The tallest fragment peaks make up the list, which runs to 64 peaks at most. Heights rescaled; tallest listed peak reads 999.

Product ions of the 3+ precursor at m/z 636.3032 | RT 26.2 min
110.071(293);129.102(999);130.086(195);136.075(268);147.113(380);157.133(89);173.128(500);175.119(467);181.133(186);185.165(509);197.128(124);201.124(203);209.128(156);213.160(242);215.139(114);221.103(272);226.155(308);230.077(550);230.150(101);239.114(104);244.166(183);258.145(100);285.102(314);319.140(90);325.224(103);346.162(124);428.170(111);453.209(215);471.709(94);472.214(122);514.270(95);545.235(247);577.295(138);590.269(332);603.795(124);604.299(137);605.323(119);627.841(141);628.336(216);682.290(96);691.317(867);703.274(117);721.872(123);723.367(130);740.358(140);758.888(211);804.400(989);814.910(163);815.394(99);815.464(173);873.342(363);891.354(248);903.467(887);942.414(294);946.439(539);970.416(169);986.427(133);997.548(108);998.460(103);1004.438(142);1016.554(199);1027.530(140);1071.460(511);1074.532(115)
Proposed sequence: M[Oxidation]HTSETSTIVITHYDR
Chance of being right: 99%
Other contenders: none found
Mods: oxidation on M1
Elemental formula: C80H127N23O29S
Monoisotopic mass: 1905.8891 Da
Precursor error: -0.7 ppm
Matched intensity: 39%
Bond coverage: 9 of 15
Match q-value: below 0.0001
Neutral mass: 1905.888 Da
Residues the ladder does not order: M1-H2, T3-T6, S7-T8, Y14-D15
Peaks accounted for:
110.071(293) (Imm-H);129.102(999) (none);130.086(195) (none);136.075(268) (Imm-Y);147.113(380) (none);157.133(89) (none);173.128(500) (none);175.119(467) (y1+);181.133(186) (none);185.165(509) (none);197.128(124) (none);201.124(203) (none);209.128(156) (none);213.160(242) (none);215.139(114) (none);221.103(272) (b2-CH4SO+);226.155(308) (none);230.077(550) (none);230.150(101) (none);239.114(104) (none);244.166(183) (none);258.145(100) (none);285.102(314) (b2+);319.140(90) (none);325.224(103) (none);346.162(124) (y5++);428.170(111) (none);453.209(215) (y3+);471.709(94) (none);472.214(122) (none);514.270(95) (none);545.235(247) (none);577.295(138) (none);590.269(332) (y4+);603.795(124) (none);604.299(137) (none);605.323(119) (none);627.841(141) (none);628.336(216) (none);682.290(96) (none);691.317(867) (y5+);703.274(117) (b6+);721.872(123) (none);723.367(130) (none);740.358(140) (none);758.888(211) (none);804.400(989) (y6+);814.910(163) (none);815.394(99) (none);815.464(173) (none);873.342(363) (b8-H2O+);891.354(248) (b8+);903.467(887) (y7+);942.414(294) (none);946.439(539) (none);970.416(169) (none);986.427(133) (b9-H2O+);997.548(108) (none);998.460(103) (none);1004.438(142) (b9+);1016.554(199) (y8+);1027.530(140) (none);1071.460(511) (none);1074.532(115) (none)

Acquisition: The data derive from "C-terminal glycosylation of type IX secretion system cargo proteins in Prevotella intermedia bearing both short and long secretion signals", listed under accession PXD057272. The sample material stems from Prevotella intermedia ATCC 25611 = DSM 20706. Sample details: strain: ATCC 25611; medium: brain-heart infusion and tryptic soy broth with hemin, vitamin K and cysteine; time: 24 h growth. Proteins were proteolysed with trypsin. Instrument for these spectra: Orbitrap Fusion Lumos.